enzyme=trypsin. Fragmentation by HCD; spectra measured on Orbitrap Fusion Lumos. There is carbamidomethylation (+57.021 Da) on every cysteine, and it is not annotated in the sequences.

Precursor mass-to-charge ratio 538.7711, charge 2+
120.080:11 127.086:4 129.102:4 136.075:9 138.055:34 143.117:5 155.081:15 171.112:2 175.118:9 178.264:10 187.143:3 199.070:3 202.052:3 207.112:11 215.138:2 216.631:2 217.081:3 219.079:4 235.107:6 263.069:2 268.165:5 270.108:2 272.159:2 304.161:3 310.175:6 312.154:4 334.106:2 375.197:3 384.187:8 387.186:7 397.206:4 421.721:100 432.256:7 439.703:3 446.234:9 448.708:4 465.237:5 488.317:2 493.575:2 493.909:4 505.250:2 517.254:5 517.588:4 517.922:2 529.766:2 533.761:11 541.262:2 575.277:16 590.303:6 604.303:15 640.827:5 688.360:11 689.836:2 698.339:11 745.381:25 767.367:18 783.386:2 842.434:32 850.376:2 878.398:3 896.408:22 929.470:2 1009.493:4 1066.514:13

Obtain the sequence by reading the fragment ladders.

Precursor neutral mass is 1075.528 Da (m/z 538.7711, charge state 2+).

Beginning at water plus a proton (19.018), read the y ions from the C-terminus:
y1 175.118: +156.100 = R
y2 304.161: +129.043 = E
y3 375.197: +71.036 = A
y4 446.234: +71.037 = A
y5 575.277: +129.043 = E
y6 688.360: +113.083 = L/I
y7 745.381: +57.021 = G
y8 842.434: +97.053 = P
y9 929.470: +87.036 = S
Last y -> MH+ (whole peptide): 147.06 = F

Assigned peptide FSPGLEAAER, theoretical mass 1075.530 Da. Telling L from I takes more than these masses.

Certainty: very high
Matched peaks:
421.721 → y8^2
842.434 → y8
745.381 → y7
575.277 → y5
155.081 → internal PG
207.112 → a2
120.080 → imm(F)
688.360 → y6
446.234 → y4
175.118 → y1
235.107 → b2
268.165 → internal PGL
465.237 → y9^2
143.117 → internal GL-28
397.206 → internal PGLE
127.086 → internal PG-28
375.197 → y3
304.161 → y2
929.470 → y9
171.112 → internal GL
529.766 → prec-18^2
Further peaks fit a co-eluting peptide: AM[Oxidation]DTLGIEYGDKER (3+, m/z 538.59): b2 219.079, b3 334.106, y3 432.256, y5 604.303, y6 767.367, y7 896.408, y8 1009.493, y9 1066.514